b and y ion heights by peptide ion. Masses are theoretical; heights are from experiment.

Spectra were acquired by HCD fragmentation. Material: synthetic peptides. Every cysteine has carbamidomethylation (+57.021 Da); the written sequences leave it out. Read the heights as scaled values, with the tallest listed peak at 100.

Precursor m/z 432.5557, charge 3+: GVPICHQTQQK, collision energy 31
(147.113,25) [y1]
(157.097,37) [b2]
(275.171,15) [y2]
(385.201,21) [y6^2]
(403.230,5) [y3]
(465.217,82) [y7^2]
(504.278,39) [y4]
(521.759,51) [y8^2]
(570.285,100) [y9^2]
(632.336,30) [y5]
(769.395,45) [y6]
(929.426,48) [y7]
(1042.510,8) [y8]

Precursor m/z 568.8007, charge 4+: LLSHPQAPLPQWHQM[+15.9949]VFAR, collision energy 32
(175.119,7) [y1]
(227.175,8) [b2]
(246.156,3) [y2]
(320.168,5) [y5^2]
(338.692,6) [b6^2]
(374.211,9) [b7^2]
(384.197,1) [y6^2]
(393.224,6) [y3]
(422.737,17) [b8^2]
(439.217,21) [y10^3]
(451.266,6) [b4]
(452.727,9) [y7^2]
(492.293,5) [y4]
(545.766,14) [y8^2]
(548.319,1) [b5]
(607.979,9) [y15^3]
(609.795,6) [y9^2]
(627.326,12) [b16^3]
(639.328,6) [y5]
(653.665,4) [y16^3]
(658.322,100) [y10^2]
(676.378,9) [b6]
(682.676,8) [y17^3]
(700.028,2) [b18^3]
(714.864,6) [y11^2]
(720.370,11) [y18^3]
(747.415,55) [b7]
(763.390,15) [y12^2]
(767.387,16) [y6]
(798.909,10) [y13^2]
(844.468,4) [b8]
(904.446,13) [y7]
(911.464,19) [y15^2]
(957.552,8) [b9]
(1090.525,11) [y8]
(1315.636,4) [y10]

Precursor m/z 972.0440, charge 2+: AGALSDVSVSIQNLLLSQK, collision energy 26
(129.066,1) [b2]
(147.113,3) [y1]
(200.103,19) [b3]
(275.171,5) [y2]
(313.187,12) [b4]
(362.203,37) [y3]
(400.219,8) [b5]
(475.287,27) [y4]
(515.246,18) [b6]
(588.372,16) [y5]
(614.314,24) [b7]
(701.346,10) [b8]
(701.456,5) [y6]
(800.415,6) [b9]
(815.499,16) [y7]
(815.954,1) [y15^2]
(872.496,1) [y16^2]
(887.447,3) [b10]
(943.557,29) [y8]
(1000.531,1) [b11]
(1056.641,20) [y9]
(1128.589,2) [b12]
(1143.673,100) [y10]
(1242.742,33) [y11]
(1329.774,94) [y12]
(1355.717,5) [b14]
(1428.842,21) [y13]
(1468.801,2) [b15]
(1543.869,19) [y14]
(1581.885,2) [b16]
(1630.901,26) [y15]
(1743.985,1) [y16]

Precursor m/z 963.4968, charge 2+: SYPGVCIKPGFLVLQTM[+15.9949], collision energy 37
(166.053,56) [y1]
(251.103,9) [b2]
(267.101,100) [y2]
(395.159,8) [y3]
(405.177,5) [b4]
(504.245,4) [b5]
(508.244,7) [y4]
(607.312,1) [y5]
(664.276,2) [b6]
(777.360,2) [b7]
(1021.539,4) [y9]
(1149.634,1) [y10]
(1418.750,1) [b13]

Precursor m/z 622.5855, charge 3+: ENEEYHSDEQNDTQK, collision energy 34
(147.113,60) [y1]
(244.093,31) [b2]
(376.219,58) [y3]
(491.246,41) [y4]
(601.258,78) [y10^2]
(605.289,100) [y5]
(682.789,82) [y11^2]
(733.348,48) [y6]
(747.311,54) [y12^2]
(811.832,56) [y13^2]
(868.853,41) [y14^2]
(1064.449,65) [y9]